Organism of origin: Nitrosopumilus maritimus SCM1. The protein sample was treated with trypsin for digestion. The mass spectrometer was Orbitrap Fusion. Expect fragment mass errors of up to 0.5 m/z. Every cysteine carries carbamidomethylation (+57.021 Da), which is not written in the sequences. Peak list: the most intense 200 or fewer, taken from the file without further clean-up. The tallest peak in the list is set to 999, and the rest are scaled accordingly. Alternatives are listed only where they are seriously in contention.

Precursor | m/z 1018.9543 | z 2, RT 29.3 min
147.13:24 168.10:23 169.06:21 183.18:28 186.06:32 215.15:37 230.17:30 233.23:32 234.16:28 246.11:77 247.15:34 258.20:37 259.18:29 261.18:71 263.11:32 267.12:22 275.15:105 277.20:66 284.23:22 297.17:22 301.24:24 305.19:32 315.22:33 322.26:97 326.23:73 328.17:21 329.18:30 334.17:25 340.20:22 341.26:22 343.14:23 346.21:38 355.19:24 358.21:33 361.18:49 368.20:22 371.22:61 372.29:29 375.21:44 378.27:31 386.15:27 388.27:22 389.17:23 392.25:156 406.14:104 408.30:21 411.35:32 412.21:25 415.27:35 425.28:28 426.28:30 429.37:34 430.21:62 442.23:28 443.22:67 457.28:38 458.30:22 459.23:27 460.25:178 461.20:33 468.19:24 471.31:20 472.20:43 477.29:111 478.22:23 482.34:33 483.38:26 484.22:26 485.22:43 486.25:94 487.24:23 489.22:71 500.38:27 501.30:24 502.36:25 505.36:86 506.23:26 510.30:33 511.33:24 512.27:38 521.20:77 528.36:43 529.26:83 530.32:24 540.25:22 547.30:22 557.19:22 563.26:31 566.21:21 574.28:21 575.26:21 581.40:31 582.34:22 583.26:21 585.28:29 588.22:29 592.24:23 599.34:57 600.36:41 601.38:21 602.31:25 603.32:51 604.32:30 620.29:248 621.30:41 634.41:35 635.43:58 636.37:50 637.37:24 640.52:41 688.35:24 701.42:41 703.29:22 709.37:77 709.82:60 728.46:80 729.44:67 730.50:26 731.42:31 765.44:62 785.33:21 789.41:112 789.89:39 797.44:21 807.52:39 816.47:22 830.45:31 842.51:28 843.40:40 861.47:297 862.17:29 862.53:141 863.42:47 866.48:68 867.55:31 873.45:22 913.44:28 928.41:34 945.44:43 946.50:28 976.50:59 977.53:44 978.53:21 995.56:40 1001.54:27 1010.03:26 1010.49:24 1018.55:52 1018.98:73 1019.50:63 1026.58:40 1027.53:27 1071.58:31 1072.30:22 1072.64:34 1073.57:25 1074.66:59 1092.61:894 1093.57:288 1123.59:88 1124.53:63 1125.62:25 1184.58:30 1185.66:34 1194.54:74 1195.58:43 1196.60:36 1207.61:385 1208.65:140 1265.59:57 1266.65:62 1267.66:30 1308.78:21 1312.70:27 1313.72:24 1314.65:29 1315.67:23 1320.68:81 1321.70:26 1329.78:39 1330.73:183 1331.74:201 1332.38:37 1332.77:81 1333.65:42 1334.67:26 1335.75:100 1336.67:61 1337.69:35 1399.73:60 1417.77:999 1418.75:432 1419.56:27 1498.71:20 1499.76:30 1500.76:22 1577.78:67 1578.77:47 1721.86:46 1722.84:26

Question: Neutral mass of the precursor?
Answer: Using (m/z − 1.00728) × 2, the mass is 2035.894 Da.

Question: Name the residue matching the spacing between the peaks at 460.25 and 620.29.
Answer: The separation is 160.04, consistent with cysteine (C) with carbamidomethylation at residue mass 160.03.

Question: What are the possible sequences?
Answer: VDMNCPIDPETMEISGTK
Assignment confidence: secure, 99%
Other contenders: nothing close

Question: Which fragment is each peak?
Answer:
y13: 1417.77
y10: 1092.61
y13 iso1: 1418.75
y11: 1207.61
y10 iso1: 1093.57
b5: 620.29
b4: 460.25
y4: 392.25
y11 iso1: 1208.65
y14(2+): 789.41
y5: 505.36
y12: 1320.68
y8: 866.48
b4-NH3: 443.22
y14: 1577.78
y7: 765.44
y13-H2O: 1399.73
b5-NH3: 603.32
y14 iso1: 1578.77
y4-NH3: 375.21
b8: 945.44
b5 iso1: 621.30
y9: 995.56
b3: 346.21
b2: 215.15
y6: 634.41
b8-NH3: 928.41
b4 iso1: 461.20
y3: 305.19
b7: 830.45
y8 iso1: 867.55
y2-H2O: 230.17
b8 iso1: 946.50
b4-H2O: 442.23
y5 iso1: 506.23
y12 iso1: 1321.70
b5-H2O: 602.31
y1: 147.13
a5: 592.24
b3-H2O: 328.17

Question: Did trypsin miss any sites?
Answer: There are none.

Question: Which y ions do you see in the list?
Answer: y1, y3, y4, y5, y6, y7, y8, y9, y10, y11, y12, y13 and y14.

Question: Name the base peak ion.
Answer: m/z 1417.77 is assigned as y13, that is, the last 13 residues (PIDPETMEISGTK), charge 1+.